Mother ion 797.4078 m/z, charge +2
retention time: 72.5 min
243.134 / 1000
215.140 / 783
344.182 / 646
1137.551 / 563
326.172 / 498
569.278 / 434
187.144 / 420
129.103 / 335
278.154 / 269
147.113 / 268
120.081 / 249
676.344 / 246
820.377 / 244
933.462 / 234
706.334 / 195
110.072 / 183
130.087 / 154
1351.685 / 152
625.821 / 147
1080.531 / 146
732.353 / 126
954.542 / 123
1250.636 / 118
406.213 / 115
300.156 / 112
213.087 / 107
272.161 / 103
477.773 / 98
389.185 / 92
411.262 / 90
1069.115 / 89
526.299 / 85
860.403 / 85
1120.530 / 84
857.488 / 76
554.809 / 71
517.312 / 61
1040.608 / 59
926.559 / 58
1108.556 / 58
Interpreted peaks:
- 147.113: y1
- 278.154: y2
- 406.213: y3
- 569.278: y4
- 706.334: y5
- 820.377: y6
- 933.462: y7
- 1080.531: y8
- 1137.551: y9
- 1250.636: y10
- 625.821: y10(2+)
- 1351.685: y11
- 676.344: y11(2+)
- 243.134: b2
- 344.182: b3
- 129.103: y1-18
- 130.087: y1-17
- 389.185: y3-17
- 1120.530: y9-17
- 732.353: y12-17(2+)
- 326.172: b3-18
- 215.140: a2
- 272.161: internal TLG
- 110.072: imm H
- 120.081: imm F
Best hit: LETLGFLNHYQMK (confidence 99%)
Intensity explained: 82%
Backbone bonds with an ion: 11 of 12
Species: Mus musculus
Precursor neutral mass: 1592.801 Da
Residues whose order the peaks leave open: L1-E2

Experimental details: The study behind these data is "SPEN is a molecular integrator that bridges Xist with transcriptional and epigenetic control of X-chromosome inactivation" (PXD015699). The sample derives from Mus musculus. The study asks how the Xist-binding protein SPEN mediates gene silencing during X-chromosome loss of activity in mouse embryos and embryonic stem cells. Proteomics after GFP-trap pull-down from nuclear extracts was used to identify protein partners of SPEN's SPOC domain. Recorded for this sample: material: nuclear extract; extract: GFP-trap immunoprecipitate. For digestion, trypsin was used. MS2 spectra: HCD, acquired on Q Exactive HF-X.